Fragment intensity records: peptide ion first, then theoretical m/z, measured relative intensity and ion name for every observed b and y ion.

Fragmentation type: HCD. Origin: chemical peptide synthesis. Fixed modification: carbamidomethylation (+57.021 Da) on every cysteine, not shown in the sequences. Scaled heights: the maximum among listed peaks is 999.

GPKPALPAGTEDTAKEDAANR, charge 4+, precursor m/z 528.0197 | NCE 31
155.081, 50 (b2)
175.119, 80 (y1)
282.679, 50 (b6(2+))
283.176, 70 (b3)
289.162, 40 (y2)
331.205, 340 (b7(2+))
360.199, 80 (y3)
366.724, 90 (b8(2+))
380.229, 20 (b4)
395.235, 60 (b9(2+))
402.204, 80 (y7(2+))
431.236, 160 (y4)
437.723, 50 (y8(2+))
440.872, 30 (y12(3+))
445.758, 30 (b10(2+))
451.266, 70 (b5)
488.246, 180 (y9(2+))
515.909, 180 (y15(3+))
545.760, 330 (y10(2+))
546.263, 310 (y5)
564.350, 999 (b6)
610.281, 290 (y11(2+))
660.805, 140 (y12(2+))
675.306, 210 (y6)
689.316, 639 (y13(2+))
724.834, 310 (y14(2+))
732.440, 100 (b8)
773.361, 120 (y15(2+))
789.462, 100 (b9)
803.401, 90 (y7)
874.438, 50 (y8)
875.436, 20 (b18(2+))
890.509, 10 (b10)
975.485, 30 (y9)
1090.512, 30 (y10)

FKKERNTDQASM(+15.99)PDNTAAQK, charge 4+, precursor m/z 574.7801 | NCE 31
147.113, 123 (y1)
275.171, 67 (y2)
276.171, 123 (b2)
346.208, 168 (y3)
383.200, 90 (b9(3+))
406.879, 79 (b10(3+))
417.246, 258 (y4)
422.712, 550 (y8(2+))
435.890, 157 (b11(3+))
484.902, 45 (b12(3+))
496.229, 34 (y9(2+))
510.267, 123 (b8(2+))
518.293, 191 (y5)
574.296, 359 (b9(2+))
609.815, 539 (b10(2+))
627.292, 45 (b16(3+))
632.336, 483 (y6)
653.331, 685 (b11(2+))
726.849, 539 (b12(2+))
747.363, 112 (y7)
832.888, 45 (b14(2+))
844.416, 999 (y8)
1019.527, 45 (b8)

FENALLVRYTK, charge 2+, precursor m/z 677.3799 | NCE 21
147.113, 250 (y1)
248.160, 60 (y2)
277.118, 270 (b2)
391.161, 100 (b3)
411.224, 170 (y3)
462.198, 370 (b4)
539.324, 999 (y9(2+))
567.325, 370 (y4)
575.282, 240 (b5)
603.846, 90 (y10(2+))
604.327, 240 (b10(2+))
666.393, 460 (y5)
688.366, 210 (b6)
779.477, 789 (y6)
892.561, 370 (y7)
943.536, 70 (b8)
963.599, 200 (y8)
1077.641, 360 (y9)
1106.599, 260 (b9)
1207.647, 270 (b10)

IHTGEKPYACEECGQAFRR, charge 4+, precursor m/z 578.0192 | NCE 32
175.119, 50 (y1)
251.150, 360 (b2)
352.198, 30 (b3)
438.189, 10 (y10(3+))
447.722, 70 (y7(2+))
512.243, 70 (y8(2+))
538.262, 30 (b5)
548.573, 140 (y13(3+))
576.764, 60 (y9(2+))
591.272, 70 (y14(3+))
653.293, 90 (y16(3+))
656.780, 200 (y10(2+))
666.357, 10 (b6)
686.976, 549 (y17(3+))
692.298, 350 (y11(2+))
732.662, 40 (y18(3+))
773.830, 230 (y12(2+))
822.356, 999 (y13(2+))
886.404, 60 (y14(2+))
950.925, 20 (y15(2+))
979.436, 30 (y16(2+))
1029.960, 20 (y17(2+))

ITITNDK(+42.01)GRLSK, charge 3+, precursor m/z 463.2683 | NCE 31
147.113, 120 (y1)
215.139, 509 (b2)
234.145, 90 (y2)
365.732, 120 (y6(2+))
423.246, 70 (y7(2+))
480.267, 250 (y8(2+))
530.791, 999 (y9(2+))
560.352, 190 (y5)
587.333, 679 (y10(2+))
637.857, 679 (y11(2+))
730.457, 270 (y6)
845.484, 230 (y7)
959.527, 330 (y8)
1060.575, 490 (y9)

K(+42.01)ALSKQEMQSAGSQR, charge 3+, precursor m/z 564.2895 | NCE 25
175.119, 20 (y1)
242.150, 360 (b2)
303.154, 30 (y6(2+))
355.234, 180 (b3)
367.183, 70 (y7(2+))
390.210, 50 (y3)
414.235, 180 (b7(2+))
432.703, 60 (y8(2+))
442.266, 60 (b4)
447.231, 450 (y4)
479.755, 220 (b8(2+))
518.268, 350 (y5)
543.784, 390 (b9(2+))
561.254, 20 (y10(2+))
570.361, 10 (b5)
587.300, 210 (b10(2+))
605.300, 869 (y6)
622.819, 70 (b11(2+))
625.301, 80 (y11(2+))
651.330, 20 (b12(2+))
668.817, 380 (y12(2+))
698.420, 40 (b6)
725.359, 999 (y13(2+))
733.359, 360 (y7)
760.878, 270 (y14(2+))
827.462, 200 (b7)
864.399, 70 (y8)
958.503, 190 (b8)
993.442, 40 (y9)
1086.561, 30 (b9)
1121.500, 20 (y10)

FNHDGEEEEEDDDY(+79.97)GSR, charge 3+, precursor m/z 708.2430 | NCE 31
175.119, 250 (y1)
262.151, 70 (y2)
319.172, 480 (y3)
396.632, 190 (y6(2+))
399.178, 60 (b3)
454.145, 80 (y7(2+))
479.680, 90 (b8(2+))
514.204, 100 (b4)
544.202, 70 (b9(2+))
562.202, 420 (y4)
677.229, 519 (y5)
700.269, 390 (b6)
792.256, 749 (y6)
829.311, 609 (b7)
907.283, 999 (y7)
958.354, 539 (b8)
1036.326, 380 (y8)
1087.396, 300 (b9)
1165.368, 180 (y9)
1216.439, 60 (b10)

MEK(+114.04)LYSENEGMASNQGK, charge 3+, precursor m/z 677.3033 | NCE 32
147.113, 60 (y1)
204.134, 170 (y2)
261.090, 160 (b2)
332.193, 160 (y3)
446.236, 240 (y4)
503.228, 210 (b3)
533.268, 589 (y5)
604.305, 999 (y6)
616.312, 140 (b4)
735.345, 380 (y7)
779.376, 110 (b5)
792.367, 929 (y8)
866.408, 80 (b6)
885.410, 50 (y15(2+))
921.409, 150 (y9)
995.450, 90 (b7)
1035.452, 160 (y10)
1109.493, 60 (b8)
1251.527, 80 (y12)
1414.590, 50 (y13)